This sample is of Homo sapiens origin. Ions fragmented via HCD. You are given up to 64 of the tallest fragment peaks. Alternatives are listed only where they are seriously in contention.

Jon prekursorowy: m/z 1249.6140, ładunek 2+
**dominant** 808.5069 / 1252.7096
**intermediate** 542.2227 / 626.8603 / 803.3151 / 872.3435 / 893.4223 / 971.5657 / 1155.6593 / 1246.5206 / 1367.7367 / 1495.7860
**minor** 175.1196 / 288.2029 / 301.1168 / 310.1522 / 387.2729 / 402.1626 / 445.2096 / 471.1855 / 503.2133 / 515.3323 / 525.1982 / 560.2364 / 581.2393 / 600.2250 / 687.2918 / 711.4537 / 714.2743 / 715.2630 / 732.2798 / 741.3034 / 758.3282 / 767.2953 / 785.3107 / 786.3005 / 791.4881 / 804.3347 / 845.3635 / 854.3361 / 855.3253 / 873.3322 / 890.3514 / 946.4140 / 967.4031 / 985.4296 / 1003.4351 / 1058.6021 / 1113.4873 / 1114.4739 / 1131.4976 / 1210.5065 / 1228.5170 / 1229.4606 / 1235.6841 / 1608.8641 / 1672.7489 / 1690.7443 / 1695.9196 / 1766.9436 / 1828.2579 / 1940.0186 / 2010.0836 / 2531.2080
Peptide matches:
1. DGQTSAGDASLQDPPSYPPVQVIR	99%
Mods: none; Bonds covered: 18 of 23; Protein's organism: Homo sapiens
Ions assigned:
m/z 1252.7096: y11
m/z 808.5069: y7
m/z 1367.7367: y12
m/z 1155.6593: y10
m/z 971.5657: y8
m/z 1246.5206: b13
m/z 1495.7860: y13
m/z 872.3435: b10-H2O
m/z 803.3151: b9
m/z 542.2227: b6-H2O
m/z 515.3323: y4
m/z 175.1196: y1
m/z 732.2798: b8
m/z 985.4296: b11-H2O
m/z 402.1626: b4
m/z 387.2729: y3
m/z 890.3514: b10
m/z 1131.4976: b12
m/z 1608.8641: y14
m/z 711.4537: y6
m/z 1690.7443: b17
m/z 1003.4351: b11
m/z 288.2029: y2
m/z 785.3107: b9-H2O
m/z 560.2364: b6
m/z 1113.4873: b12-H2O
m/z 1695.9196: y15
m/z 714.2743: b8-H2O
m/z 1235.6841: y11-NH3
m/z 1228.5170: b13-H2O
m/z 786.3005: b9-NH3
m/z 301.1168: b3
m/z 600.2250: b7-NH3
m/z 445.2096: int(PPSY)
m/z 471.1855: b5-H2O
m/z 1766.9436: y16
m/z 873.3322: b10-NH3
m/z 1058.6021: y9
m/z 715.2630: b8-NH3
m/z 1114.4739: b12-NH3
m/z 791.4881: y7-NH3